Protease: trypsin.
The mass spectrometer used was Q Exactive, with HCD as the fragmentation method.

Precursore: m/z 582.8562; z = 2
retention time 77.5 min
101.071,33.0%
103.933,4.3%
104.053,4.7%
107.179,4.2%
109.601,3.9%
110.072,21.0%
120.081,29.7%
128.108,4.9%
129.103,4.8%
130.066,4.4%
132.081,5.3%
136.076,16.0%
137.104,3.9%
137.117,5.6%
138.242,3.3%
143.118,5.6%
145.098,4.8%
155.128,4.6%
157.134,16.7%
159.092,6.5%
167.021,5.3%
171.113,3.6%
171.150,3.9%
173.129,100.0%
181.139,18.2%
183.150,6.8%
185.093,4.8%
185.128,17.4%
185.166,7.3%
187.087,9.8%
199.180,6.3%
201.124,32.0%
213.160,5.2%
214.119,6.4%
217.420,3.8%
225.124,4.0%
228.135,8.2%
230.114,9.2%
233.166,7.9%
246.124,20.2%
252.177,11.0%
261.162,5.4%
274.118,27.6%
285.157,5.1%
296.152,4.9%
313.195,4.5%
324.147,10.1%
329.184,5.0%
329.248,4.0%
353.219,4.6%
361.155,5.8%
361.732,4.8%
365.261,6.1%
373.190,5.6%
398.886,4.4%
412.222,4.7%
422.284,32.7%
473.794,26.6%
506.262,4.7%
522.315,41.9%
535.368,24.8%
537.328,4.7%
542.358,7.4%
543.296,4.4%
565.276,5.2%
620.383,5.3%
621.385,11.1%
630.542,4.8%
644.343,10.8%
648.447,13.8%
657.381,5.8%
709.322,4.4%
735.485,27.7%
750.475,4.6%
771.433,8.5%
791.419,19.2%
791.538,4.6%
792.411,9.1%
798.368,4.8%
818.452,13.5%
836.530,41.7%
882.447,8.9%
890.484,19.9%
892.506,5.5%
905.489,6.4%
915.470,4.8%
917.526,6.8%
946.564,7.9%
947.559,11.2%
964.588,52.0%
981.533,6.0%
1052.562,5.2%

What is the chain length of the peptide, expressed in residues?
11 residues long.

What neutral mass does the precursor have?
With 1.00728 as the proton mass, (m/z − 1.00728) × 2 = 1163.698 Da.

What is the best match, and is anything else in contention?
1) TVQTSLLGLAR[Label:13C(6)] (confident, 99%)

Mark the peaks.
[(101.071, "imm Q"), (173.129, "a2"), (181.139, "y1"), (201.124, "b2"), (252.177, "y2"), (329.184, "b3"), (365.261, "y3"), (412.222, "b4-H2O"), (422.284, "y4"), (473.794, "y9-H2O++"), (535.368, "y5"), (648.447, "y6"), (735.485, "y7"), (836.530, "y8"), (947.559, "y9-NH3"), (964.588, "y9")]

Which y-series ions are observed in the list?
y1, y2, y3, y4, y5, y6, y7, y8 and y9.

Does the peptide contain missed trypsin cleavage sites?
No site was missed.